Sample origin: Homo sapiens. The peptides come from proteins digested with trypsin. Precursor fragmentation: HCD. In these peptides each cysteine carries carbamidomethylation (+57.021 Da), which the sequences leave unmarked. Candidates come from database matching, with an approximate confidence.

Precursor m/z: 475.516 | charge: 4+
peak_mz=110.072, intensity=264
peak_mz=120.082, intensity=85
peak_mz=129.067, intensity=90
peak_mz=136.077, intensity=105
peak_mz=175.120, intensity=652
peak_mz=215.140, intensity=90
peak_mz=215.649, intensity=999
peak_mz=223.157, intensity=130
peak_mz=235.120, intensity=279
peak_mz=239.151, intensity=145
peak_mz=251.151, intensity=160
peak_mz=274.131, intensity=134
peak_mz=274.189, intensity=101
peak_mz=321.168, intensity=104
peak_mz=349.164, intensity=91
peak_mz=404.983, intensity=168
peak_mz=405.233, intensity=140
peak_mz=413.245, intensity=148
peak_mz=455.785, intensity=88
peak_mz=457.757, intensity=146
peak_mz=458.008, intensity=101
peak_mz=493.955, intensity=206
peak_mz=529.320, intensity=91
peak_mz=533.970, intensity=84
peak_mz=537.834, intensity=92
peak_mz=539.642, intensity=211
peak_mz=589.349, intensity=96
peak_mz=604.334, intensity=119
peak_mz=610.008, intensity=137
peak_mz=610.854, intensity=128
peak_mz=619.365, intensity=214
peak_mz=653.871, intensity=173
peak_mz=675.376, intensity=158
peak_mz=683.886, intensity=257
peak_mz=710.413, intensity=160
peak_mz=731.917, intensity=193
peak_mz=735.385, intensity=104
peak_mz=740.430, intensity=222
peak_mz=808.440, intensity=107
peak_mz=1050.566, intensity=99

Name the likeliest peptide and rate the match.
1) AGGPHLEYFVRLEVRR, 0.99

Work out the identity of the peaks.
215.649 -> y_3^2 | 175.120 -> y_1 | 235.120 -> internal PH | 110.072 -> imm H | 683.886 -> y_10^2 | 740.430 -> y_11^2 | 619.365 -> y_9^2 | 539.642 -> y_12^3 | 493.955 -> y_11^3 | 731.917 -> y_11-NH3^2 | 251.151 -> internal HL | 675.376 -> y_10-NH3^2 | 413.245 -> y_9^3 | 457.757 -> y_15^4 | 610.008 -> y_15^3 | 223.157 -> internal HL-CO | 610.854 -> y_9-NH3^2 | 136.077 -> imm Y | 735.385 -> b_13^2 | 458.008 -> y_15^4 iso1 | 537.834 -> y_8^2 | 349.164 -> internal GGPH | 529.320 -> y_8-NH3^2 | 129.067 -> b_2 | 455.785 -> y_7-NH3^2 | 120.082 -> imm F